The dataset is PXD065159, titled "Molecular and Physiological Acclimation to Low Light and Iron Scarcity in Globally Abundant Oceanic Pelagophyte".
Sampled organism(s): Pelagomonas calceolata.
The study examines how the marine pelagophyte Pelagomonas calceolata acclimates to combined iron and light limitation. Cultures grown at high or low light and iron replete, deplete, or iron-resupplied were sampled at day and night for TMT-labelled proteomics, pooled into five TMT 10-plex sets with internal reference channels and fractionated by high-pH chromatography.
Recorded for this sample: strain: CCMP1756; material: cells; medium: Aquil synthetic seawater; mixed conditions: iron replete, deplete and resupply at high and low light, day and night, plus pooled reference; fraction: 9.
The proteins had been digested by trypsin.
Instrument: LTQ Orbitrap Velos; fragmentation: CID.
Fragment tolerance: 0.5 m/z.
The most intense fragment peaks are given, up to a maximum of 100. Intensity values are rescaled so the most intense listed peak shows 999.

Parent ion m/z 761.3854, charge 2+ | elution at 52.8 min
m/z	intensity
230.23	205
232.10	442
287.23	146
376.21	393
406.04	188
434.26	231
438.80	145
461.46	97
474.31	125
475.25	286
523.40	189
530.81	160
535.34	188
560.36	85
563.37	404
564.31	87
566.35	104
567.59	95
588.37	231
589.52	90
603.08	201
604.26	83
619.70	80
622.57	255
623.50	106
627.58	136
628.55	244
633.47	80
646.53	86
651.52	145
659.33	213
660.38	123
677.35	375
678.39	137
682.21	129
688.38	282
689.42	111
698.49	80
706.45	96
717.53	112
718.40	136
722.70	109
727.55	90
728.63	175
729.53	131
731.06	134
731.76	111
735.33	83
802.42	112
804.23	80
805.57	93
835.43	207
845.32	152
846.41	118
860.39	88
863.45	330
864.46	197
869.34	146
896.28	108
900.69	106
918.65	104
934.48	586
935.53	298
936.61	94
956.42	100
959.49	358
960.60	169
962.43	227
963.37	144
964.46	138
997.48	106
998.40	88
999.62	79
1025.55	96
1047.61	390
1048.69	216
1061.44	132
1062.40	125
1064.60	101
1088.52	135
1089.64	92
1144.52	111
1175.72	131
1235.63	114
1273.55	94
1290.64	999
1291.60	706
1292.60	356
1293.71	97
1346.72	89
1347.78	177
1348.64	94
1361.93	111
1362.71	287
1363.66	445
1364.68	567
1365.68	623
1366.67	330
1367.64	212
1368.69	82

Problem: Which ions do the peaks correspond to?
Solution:
ion	m/z
y2	232.10
b1	287.23
b2	434.26
y4	475.25
a3	535.34
b3	563.37
b3 13C	564.31
y5	588.37
y5 13C	589.52
y6 or b4-H2O	659.33
b4	677.35
b4 13C	678.39
b5	863.45
b5 13C	864.46
b6	934.48
b6 13C	935.53
y8	959.49
y8 13C	960.60
b7	1047.61
b7 13C	1048.69
y9	1088.52
y9 13C	1089.64
b8	1175.72
y10	1235.63
b9	1290.64
b9 13C	1291.60

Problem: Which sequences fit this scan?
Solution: [+229.1629]-GFENWAIQDGR (99%)

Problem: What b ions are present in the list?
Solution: b1, b2, b3, b4, b5, b6, b7, b8 and b9.

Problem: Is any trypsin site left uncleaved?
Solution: Missed sites: 0.

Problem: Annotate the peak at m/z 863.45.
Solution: The annotation at m/z 863.45 is b5, which stands for the first 5 residues (GFENW), charge 1+.